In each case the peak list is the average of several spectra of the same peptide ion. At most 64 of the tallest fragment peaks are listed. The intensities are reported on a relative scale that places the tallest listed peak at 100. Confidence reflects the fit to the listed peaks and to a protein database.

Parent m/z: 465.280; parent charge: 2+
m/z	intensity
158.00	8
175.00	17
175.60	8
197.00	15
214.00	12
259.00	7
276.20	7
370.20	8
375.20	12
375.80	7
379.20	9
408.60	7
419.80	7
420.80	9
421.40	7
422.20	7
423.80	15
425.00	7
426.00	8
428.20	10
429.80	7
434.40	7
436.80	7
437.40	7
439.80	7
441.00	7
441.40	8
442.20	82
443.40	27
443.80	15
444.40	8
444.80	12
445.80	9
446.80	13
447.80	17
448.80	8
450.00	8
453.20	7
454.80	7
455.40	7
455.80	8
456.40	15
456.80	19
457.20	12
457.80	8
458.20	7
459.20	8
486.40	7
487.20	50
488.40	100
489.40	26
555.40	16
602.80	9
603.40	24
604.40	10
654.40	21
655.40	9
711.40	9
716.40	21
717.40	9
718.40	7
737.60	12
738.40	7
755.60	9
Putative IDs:
#1 GRIDIVTR (0.99)
PTMs: none
Theoretical neutral mass: 928.5454 Da
Matched intensity: 51%
Bond coverage: 7 of 7
Ions assigned:
158.00 → y1-NH3
175.00 → y1
197.00 → b2-NH3
214.00 → b2
276.20 → y2
375.20 → y3
436.80 → y7 2+
442.20 → b4
443.40 → b4 isotope
456.40 → precursor-H2O 2+
488.40 → y4
489.40 → y4 isotope
555.40 → b5
603.40 → y5
604.40 → y5 isotope
654.40 → b6
655.40 → b6 isotope
716.40 → y6
717.40 → y6 isotope
755.60 → b7

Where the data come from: The sample under study is from Danio rerio. Fragment ions were generated by CID. Fragment tolerance: 0.5 m/z.